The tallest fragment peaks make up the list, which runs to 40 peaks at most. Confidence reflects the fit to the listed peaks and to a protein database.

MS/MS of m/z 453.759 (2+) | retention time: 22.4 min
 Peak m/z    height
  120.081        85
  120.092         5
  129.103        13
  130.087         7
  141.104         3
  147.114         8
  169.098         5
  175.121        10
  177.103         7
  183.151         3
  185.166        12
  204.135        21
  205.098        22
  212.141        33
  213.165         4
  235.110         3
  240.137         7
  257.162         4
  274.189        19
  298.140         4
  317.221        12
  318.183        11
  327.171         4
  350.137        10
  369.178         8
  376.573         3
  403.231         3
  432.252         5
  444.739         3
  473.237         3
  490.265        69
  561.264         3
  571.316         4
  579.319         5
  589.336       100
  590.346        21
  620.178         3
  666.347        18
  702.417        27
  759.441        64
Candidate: FGIVSEVR
Estimated confidence: 0.99
Monoisotopic mass: 905.4971 Da; Bonds covered: 7 of 7; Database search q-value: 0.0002; Stretches of unproven order: none
Fragment matches: 120.081: immonium F | 175.121: y1+ | 177.103: a2+ | 205.098: b2+ | 257.162: y2-NH3+ | 274.189: y2+ | 318.183: b3+ | 403.231: y3+ | 473.237: y4-NH3+ | 490.265: y4+ | 571.316: y5-H2O+ | 589.336: y5+ | 702.417: y6+ | 759.441: y7+

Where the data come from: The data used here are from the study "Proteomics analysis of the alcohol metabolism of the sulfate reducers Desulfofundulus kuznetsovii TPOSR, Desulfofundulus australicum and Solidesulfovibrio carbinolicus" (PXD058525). Conditions of this sample: material: cells; genotype: wild type; treatment: electron donor: ethanol; dose: 20 mM; medium: sulfate basal medium with cobalt and vitamin B12; time: mid-exponential phase. Protein cleavage by trypsin. Fragment spectra were generated by HCD and measured on Orbitrap Exploris 480.